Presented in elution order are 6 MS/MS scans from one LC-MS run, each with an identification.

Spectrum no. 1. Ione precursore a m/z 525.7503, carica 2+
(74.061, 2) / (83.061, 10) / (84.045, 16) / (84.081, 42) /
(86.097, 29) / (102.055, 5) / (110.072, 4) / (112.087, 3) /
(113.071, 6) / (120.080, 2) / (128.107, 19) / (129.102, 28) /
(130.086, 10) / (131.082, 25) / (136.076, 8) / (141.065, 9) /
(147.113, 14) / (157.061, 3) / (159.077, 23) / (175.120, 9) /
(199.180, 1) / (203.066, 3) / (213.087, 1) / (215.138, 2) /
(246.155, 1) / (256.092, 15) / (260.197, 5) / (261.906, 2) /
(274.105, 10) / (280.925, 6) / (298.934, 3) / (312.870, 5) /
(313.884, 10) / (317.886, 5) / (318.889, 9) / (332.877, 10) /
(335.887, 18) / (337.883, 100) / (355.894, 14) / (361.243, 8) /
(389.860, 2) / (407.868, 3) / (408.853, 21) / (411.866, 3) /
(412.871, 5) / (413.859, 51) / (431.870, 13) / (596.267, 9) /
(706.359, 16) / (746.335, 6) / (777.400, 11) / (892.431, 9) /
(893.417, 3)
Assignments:
147.113 → y1 +K
260.197 → y2 +L
361.243 → y3 +T
706.359 → y6 +SEE
777.400 → y7 +A
892.431 → y8 +D
159.077 → b2 +AS
274.105 → b3 +D
129.102 → y1-H2O
130.086 → y1-NH3
141.065 → b2-H2O
256.092 → b3-H2O
131.082 → a2
74.061 → imm T
84.045 → imm E-H2O
84.081 → imm K-NH3
86.097 → imm L/I
102.055 → imm E
Peptide: ASDASEETLK
Certainty: 0.99
Other contenders: nothing close
Precursor neutral mass: 1049.486 Da

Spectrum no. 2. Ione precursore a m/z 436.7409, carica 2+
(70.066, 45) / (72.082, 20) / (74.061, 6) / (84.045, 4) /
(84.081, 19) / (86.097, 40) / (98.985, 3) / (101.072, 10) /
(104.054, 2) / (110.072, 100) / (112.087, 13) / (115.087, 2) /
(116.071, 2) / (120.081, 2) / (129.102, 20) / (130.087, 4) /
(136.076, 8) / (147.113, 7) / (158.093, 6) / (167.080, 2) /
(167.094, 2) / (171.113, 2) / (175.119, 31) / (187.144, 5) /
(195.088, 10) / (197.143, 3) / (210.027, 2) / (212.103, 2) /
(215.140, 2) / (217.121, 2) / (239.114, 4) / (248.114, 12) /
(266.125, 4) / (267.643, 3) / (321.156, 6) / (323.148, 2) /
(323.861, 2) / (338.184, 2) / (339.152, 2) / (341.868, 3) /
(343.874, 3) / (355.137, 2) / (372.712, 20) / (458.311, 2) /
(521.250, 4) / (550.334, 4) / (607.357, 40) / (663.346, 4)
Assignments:
175.119 → y1 +R
338.184 → y2 +Y
550.334 → y4 +IV
607.357 → y5 +G
372.712 → y6^2+ +H
266.125 → b3 +GAH
323.148 → b4 +G
158.093 → y1-NH3
321.156 → y2-NH3
248.114 → b3-H2O
101.072 → a2
167.094 → internal HG-CO
171.113 → internal GI
195.088 → internal HG
72.082 → imm V
86.097 → imm L/I
110.072 → imm H
112.087 → imm R-NH3
136.076 → imm Y
Peptide: GAHGIVYR
Certainty: 0.95
Other contenders: nothing close
Precursor neutral mass: 871.467 Da

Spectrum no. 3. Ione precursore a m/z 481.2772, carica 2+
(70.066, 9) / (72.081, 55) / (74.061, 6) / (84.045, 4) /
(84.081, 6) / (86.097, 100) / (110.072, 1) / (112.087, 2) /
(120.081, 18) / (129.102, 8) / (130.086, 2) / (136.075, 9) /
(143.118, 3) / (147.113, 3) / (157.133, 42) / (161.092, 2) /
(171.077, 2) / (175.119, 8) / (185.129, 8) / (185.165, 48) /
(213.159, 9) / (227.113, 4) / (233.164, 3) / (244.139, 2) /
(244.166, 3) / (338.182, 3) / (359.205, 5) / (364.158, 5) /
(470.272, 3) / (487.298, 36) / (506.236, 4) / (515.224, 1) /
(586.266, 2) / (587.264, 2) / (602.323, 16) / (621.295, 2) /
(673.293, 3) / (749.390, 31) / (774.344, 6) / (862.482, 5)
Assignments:
147.113 → y1 +K
244.166 → y2 +P
487.298 → y4 +SR
602.323 → y5 +D
749.390 → y6 +F
862.482 → y7 +L
213.159 → b2 +VL
129.102 → y1-H2O
130.086 → y1-NH3
470.272 → y4-NH3
185.165 → a2
244.139 → internal SR
506.236 → internal FDSR
70.066 → imm P
72.081 → imm V
84.081 → imm K-NH3
86.097 → imm L/I
112.087 → imm R-NH3
120.081 → imm F
Peptide: VLFDSRPK
Certainty: 0.99
Other contenders: nothing close
Precursor neutral mass: 960.540 Da

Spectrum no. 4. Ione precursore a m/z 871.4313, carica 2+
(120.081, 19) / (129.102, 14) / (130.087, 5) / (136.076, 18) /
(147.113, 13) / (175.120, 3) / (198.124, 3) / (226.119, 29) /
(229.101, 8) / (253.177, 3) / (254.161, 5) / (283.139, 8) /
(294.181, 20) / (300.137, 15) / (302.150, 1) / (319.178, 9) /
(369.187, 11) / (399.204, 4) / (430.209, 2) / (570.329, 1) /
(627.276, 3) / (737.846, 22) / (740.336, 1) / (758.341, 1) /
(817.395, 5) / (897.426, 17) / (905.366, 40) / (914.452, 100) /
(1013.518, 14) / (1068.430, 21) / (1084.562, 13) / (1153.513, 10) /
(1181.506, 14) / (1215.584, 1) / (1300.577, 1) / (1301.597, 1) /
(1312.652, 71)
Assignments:
175.120 → y1 +R
817.395 → y7
914.452 → y8 +P
1013.518 → y9 +V
1084.562 → y10 +A
1215.584 → y11 +M
1312.652 → y12 +P
302.150 → b3 +FGP
430.209 → b4 +Q
897.426 → y8-NH3
198.124 → internal PQ-CO
226.119 → internal PQ
229.101 → internal PM
283.139 → internal GPQ
294.181 → internal VPP
300.137 → internal PMA
399.204 → internal PMAV
120.081 → imm F
Peptide: FGPQPMAVPPAQQMSR
Certainty: 0.99
Other contenders: nothing close
Precursor neutral mass: 1740.848 Da

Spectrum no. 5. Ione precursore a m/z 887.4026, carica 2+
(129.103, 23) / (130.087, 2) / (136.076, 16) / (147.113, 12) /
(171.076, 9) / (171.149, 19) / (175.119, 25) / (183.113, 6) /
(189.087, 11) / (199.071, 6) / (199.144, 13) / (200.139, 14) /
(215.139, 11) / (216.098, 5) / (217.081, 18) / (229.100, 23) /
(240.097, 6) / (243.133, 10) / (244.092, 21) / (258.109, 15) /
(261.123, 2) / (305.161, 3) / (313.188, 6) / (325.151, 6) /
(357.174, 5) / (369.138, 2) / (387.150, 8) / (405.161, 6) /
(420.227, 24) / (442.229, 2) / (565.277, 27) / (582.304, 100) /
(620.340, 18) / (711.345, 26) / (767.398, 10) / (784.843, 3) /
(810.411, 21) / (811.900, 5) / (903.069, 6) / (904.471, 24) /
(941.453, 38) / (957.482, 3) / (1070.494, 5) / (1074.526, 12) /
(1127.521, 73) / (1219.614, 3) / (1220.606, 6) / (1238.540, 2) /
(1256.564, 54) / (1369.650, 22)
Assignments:
175.119 → y1 +R
582.304 → y4 +PYF
711.345 → y5 +E
810.411 → y6 +V
941.453 → y7 +M
1070.494 → y8 +E
1127.521 → y9 +G
1256.564 → y10 +E
1369.650 → y11 +L
189.087 → b2 +TS
405.161 → b4 +SE
305.161 → y2-NH3
565.277 → y4-NH3
1238.540 → y10-H2O
784.843 → y13-NH3^2+
171.076 → b2-H2O
258.109 → b3-H2O
387.150 → b4-H2O
199.071 → internal SE-H2O
215.139 → internal EL-CO
217.081 → internal SE
243.133 → internal EL
261.123 → internal PY
136.076 → imm Y
Peptide: TSSELEGEMVEPYFR
Certainty: 0.99
Other contenders: nothing close
Precursor neutral mass: 1772.791 Da

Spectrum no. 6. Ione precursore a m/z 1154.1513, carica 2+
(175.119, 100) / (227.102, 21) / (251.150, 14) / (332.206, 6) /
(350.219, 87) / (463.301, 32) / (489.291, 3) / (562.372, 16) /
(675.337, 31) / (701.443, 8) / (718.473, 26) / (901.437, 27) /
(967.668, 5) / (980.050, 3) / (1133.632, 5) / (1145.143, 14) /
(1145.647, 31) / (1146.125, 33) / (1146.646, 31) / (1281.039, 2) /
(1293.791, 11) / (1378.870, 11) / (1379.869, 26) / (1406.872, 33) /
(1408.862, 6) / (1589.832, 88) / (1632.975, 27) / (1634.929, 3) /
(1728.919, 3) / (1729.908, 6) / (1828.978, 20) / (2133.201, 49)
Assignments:
175.119 → y1 +R
675.337 → y6
901.437 → y8 +PE
1589.832 → y14
350.219 → b3 +VLH
463.301 → b4 +L
562.372 → b5 +V
718.473 → b6 +R
1293.791 → b11
1406.872 → b12 +L
1632.975 → b14 +PE
2133.201 → b19
1728.919 → y15-NH3
332.206 → b3-H2O
701.443 → b6-NH3
1378.870 → a12
1145.143 → p-H2O^2+
1145.647 → p-NH3^2+
227.102 → internal PE
251.150 → internal LH
Peptide: VLHLVRPFLAFLPEVQSADR
Certainty: 0.90
Other contenders: nothing close
Precursor neutral mass: 2306.288 Da

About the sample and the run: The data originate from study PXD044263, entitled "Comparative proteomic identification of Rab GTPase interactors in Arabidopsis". Source species: Arabidopsis thaliana. Liquid-grown seedling roots treated with NAA; DTSSP crosslinking, microsome solubilisation in CHAPS, anti-GFP magnetic bead co-IP; short SDS-PAGE, in-gel trypsin digestion; C18 nanoLC 60 min gradient, Q Exactive HF, top-12 HCD. Conditions of this sample: strain: Col-0; material: roots; treatment: naphthyl acetic acid; dose: 5 µM; time: 3 days after treatment (17 days growth); medium: 0.3x Murashige and Skoog, 1% sucrose, liquid; extract: anti-GFP co-immunoprecipitation of crosslinked microsomes. Enzyme: trypsin.